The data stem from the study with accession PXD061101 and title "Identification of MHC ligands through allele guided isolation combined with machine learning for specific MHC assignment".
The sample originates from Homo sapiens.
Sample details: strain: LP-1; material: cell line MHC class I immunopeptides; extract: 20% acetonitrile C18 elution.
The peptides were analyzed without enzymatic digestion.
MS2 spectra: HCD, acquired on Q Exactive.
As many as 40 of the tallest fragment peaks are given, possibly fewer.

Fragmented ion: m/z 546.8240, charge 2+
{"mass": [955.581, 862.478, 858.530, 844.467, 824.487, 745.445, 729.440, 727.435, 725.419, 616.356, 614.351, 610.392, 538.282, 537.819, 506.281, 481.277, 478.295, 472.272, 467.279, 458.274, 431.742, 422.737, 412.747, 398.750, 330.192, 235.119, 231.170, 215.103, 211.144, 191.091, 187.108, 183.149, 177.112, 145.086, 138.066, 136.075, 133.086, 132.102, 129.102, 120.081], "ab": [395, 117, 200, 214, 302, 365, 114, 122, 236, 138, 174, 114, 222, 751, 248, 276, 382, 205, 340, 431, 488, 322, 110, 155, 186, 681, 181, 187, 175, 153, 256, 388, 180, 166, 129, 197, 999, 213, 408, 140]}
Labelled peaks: 132.102 = y(1), 183.149 = int PI-CO, 187.108 = int DV-CO, 211.144 = int PI, 215.103 = int DV, 231.170 = y(2), 235.119 = b(2), 330.192 = b(3)-H2O, 422.737 = b(8)-H2O^2+, 431.742 = b(8)^2+, 472.272 = b(9)-H2O^2+, 478.295 = y(9)^2+, 481.277 = b(9)^2+, 537.819 = prec-H2O^2+, 610.392 = int PISAKL, 616.356 = b(6)-H2O, 727.435 = y(7)-H2O, 729.440 = b(7)-H2O, 745.445 = y(7), 844.467 = b(8)-H2O, 858.530 = y(8), 862.478 = b(8), 955.581 = y(9)
What it could be: {"HPISAKLDVL": "99%"}
Error: -0.4 ppm
Cleavages seen: 5 of 9
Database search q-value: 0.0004
Organism: Homo sapiens